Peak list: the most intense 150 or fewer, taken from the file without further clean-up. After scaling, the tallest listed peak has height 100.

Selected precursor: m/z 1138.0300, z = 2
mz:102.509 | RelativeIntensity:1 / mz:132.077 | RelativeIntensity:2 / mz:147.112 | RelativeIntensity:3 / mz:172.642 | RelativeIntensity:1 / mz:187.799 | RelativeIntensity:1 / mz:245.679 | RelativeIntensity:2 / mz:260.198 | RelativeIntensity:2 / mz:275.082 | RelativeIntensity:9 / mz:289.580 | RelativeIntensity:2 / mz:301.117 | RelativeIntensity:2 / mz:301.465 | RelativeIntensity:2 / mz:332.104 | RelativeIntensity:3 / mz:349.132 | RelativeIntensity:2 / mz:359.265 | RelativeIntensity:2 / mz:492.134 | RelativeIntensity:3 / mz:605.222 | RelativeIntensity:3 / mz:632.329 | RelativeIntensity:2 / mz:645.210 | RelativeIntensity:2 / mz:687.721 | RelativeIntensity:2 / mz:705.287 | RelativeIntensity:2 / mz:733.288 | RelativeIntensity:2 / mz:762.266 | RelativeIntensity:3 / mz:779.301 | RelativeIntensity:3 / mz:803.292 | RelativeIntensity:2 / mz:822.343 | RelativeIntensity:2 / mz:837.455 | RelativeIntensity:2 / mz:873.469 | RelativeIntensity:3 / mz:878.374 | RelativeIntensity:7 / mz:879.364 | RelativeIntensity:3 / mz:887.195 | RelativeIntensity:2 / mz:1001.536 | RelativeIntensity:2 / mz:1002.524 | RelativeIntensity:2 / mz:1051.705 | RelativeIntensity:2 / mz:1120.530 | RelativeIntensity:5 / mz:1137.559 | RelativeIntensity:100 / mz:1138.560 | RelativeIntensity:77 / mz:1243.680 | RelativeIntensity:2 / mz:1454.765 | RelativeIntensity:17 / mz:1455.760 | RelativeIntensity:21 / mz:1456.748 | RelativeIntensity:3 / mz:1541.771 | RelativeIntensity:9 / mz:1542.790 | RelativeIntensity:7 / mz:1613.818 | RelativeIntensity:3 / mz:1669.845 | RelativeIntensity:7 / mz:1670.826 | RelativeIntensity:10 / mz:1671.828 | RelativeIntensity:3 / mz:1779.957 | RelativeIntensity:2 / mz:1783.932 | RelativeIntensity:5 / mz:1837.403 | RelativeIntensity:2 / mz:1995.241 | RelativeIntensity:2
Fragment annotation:
| m/z | ion |
|---|---|
| 147.112 | y1 +K |
| 260.198 | y2 +L |
| 632.329 | y5 +EEN |
| 873.469 | y7 +LQ |
| 1001.536 | y8 +Q |
| 1454.765 | y12 |
| 1541.771 | y13 +S |
| 1669.845 | y15 +GA |
| 275.082 | b2 +NC[+57.0215] |
| 332.104 | b3 +G |
| 492.134 | b4 +C[+57.0215] |
| 605.222 | b5 +L |
| 733.288 | b7 +GA |
| 645.210 | b6-NH3 |
| 803.292 | b8-NH3 |
| 705.287 | a7 |
| 1455.760 | y12 M+1 |
Potential peptides:
* NC[+57.0215]GC[+57.0215]LGASPNLEQLQEENLK with an M+1 precursor [80%]
* NC[+57.0215]GC[+57.0215]LGASPN[+0.9840]LEQLQEENLK [10%]
The 1 Da shift has two readings: isotope or deamidation.
Taxon: Homo sapiens; Observed mass: 2274.045 Da (M+1 peak)

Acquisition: The specimen is from Homo sapiens. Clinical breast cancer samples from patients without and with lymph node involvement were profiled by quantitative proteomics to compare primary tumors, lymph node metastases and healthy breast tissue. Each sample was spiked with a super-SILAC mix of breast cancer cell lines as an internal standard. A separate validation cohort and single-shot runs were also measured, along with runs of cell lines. The sample: material: cell line. Peptides were produced with trypsin as the protease. Acquired with HCD fragmentation.